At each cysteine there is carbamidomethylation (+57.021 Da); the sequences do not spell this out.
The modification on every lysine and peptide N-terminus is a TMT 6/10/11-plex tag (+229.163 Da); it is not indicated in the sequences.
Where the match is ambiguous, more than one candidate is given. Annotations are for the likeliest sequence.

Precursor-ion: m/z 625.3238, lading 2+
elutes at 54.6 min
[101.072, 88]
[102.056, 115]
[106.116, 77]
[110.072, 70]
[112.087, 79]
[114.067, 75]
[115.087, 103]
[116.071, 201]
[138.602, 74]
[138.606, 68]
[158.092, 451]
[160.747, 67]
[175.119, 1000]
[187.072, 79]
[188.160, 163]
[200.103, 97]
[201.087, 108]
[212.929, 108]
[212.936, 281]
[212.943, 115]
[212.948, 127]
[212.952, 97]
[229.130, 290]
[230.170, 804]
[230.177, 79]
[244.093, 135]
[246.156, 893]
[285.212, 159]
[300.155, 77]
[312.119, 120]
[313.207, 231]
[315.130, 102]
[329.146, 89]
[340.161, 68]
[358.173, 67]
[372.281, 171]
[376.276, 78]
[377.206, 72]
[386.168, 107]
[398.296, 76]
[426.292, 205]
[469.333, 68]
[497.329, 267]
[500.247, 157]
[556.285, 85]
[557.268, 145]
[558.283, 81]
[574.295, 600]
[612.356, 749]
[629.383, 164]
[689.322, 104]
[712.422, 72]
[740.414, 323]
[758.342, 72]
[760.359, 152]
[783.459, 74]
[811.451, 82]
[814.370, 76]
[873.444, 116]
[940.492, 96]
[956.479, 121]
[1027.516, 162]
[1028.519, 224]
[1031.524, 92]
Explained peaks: y1 = 175.119, y2 = 246.156, y5 = 574.295, y6 = 689.322, y7 = 760.359, y8 = 873.444, b1 = 377.206, y1-NH3 = 158.092, y2-NH3 = 229.130, y3-NH3 = 358.173, y5-H2O = 556.285, y5-NH3 = 557.268, b2-CH4SO = 426.292, b3-CH4SO = 497.329, b4-CH4SO = 612.356, b5-CH4SO = 740.414, b6-CH4SO = 811.451, b7-CH4SO = 940.492, internal-LAD = 300.155, internal-ADQ = 315.130, internal-QAE = 329.146, internal-ADQA = 386.168, immonium Q = 101.072, immonium E = 102.056, immonium R-NH3 = 112.087, cleaved tag = 230.170
Best hit: M(+15.99)LADQAEAR
Confidence in the match: very high, 99%
Modifications: oxidation on M1
Molecular formula: C48[13C]4H89N14[15N]O18S
Calculated mass: 1248.6335 Da
Precursor mass error: -0.4 ppm
Intensity explained: 62%
Cleavages seen: 6 of 8
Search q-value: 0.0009
Species: Drosophila melanogaster
Precursor neutral mass: 1248.633 Da

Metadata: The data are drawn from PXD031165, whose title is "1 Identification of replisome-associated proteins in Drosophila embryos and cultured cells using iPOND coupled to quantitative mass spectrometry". Species of origin: Drosophila melanogaster. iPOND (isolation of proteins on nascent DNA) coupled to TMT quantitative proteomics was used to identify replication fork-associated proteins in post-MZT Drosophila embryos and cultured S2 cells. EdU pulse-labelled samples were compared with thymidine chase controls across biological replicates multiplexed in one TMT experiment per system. Sample conditions: material: whole embryos; time: 3-5 h after egg laying (post-MZT); extract: iPOND streptavidin pull-down of EdU-labelled nascent chromatin; multiplexed conditions: EdU pulse and thymidine chase replicates. The digesting enzyme was trypsin. Fragmentation was carried out by HCD.